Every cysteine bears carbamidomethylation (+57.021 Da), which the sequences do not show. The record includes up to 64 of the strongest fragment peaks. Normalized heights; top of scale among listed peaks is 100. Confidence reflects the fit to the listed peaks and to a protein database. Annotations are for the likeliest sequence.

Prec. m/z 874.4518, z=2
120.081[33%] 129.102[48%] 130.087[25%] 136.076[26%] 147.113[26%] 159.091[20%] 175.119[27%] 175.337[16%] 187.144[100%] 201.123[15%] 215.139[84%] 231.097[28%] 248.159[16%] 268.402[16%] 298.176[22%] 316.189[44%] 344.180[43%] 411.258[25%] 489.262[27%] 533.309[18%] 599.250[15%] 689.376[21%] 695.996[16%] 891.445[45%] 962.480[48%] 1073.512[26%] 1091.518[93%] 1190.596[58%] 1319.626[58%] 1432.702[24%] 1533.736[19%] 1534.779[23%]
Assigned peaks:
147.113  y1
489.262  y4
689.376  y6
891.445  y8
962.480  y9
1091.518  y10
1190.596  y11
1319.626  y12
1432.702  y13
1533.736  y14
215.139  b2
316.189  b3
129.102  y1-H2O
130.087  y1-NH3
1073.512  y10-H2O
298.176  b3-H2O
411.258  b4-H2O
187.144  a2
201.123  internal SI
344.180  internal TLE
Proposed sequence: TITLEVEASDSIENVK (prob. 0.99)
Error: +0.2 ppm
Share of listed intensity explained: 77%
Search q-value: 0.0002

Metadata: The protease here was trypsin. Mass spectrometer used: Q Exactive HF.